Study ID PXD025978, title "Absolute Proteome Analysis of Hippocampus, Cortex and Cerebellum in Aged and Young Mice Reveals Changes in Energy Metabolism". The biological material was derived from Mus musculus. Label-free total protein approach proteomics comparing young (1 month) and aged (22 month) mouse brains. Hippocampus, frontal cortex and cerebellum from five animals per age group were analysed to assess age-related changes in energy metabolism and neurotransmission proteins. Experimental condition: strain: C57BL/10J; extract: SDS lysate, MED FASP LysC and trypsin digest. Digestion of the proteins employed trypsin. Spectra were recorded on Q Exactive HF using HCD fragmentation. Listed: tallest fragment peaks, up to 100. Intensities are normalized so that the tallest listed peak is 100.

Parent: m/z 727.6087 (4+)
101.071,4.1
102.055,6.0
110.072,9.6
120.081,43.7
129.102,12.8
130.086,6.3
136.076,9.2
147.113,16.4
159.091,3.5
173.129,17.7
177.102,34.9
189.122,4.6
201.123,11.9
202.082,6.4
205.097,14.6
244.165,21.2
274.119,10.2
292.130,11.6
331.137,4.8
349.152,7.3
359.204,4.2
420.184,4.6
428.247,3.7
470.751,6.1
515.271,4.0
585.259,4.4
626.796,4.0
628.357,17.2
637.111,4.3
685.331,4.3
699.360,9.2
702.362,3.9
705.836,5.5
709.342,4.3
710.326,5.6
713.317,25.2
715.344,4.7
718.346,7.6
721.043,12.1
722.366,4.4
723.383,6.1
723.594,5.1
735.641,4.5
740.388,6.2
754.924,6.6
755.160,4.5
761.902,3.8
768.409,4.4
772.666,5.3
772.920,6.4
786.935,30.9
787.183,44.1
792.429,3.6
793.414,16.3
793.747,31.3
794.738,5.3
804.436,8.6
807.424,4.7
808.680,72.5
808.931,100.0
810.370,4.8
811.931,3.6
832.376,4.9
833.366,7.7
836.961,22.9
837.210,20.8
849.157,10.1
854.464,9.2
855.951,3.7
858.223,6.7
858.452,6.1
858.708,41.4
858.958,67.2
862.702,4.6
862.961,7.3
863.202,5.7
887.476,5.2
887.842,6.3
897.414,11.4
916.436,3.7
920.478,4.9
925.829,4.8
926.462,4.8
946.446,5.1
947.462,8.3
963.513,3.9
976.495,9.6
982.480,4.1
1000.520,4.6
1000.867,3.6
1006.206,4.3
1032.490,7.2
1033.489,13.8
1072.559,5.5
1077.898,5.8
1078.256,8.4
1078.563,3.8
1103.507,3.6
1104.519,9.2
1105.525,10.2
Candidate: (ac)-AEGERQPPPDSSEETPPTTQNFIIPK
Reliability: very low, 35%
Observed mass: 2906.406 Da
Peak assignments: 101.071 is immonium Q | 102.055 is immonium E | 120.081 is immonium F | 129.102 is y1-H2O+ | 130.086 is y1-NH3+ | 147.113 is y1+ | 244.165 is y2+ | 585.259 is b5+ | 628.357 is y11++ | 713.317 is b6+ | 810.370 is b7+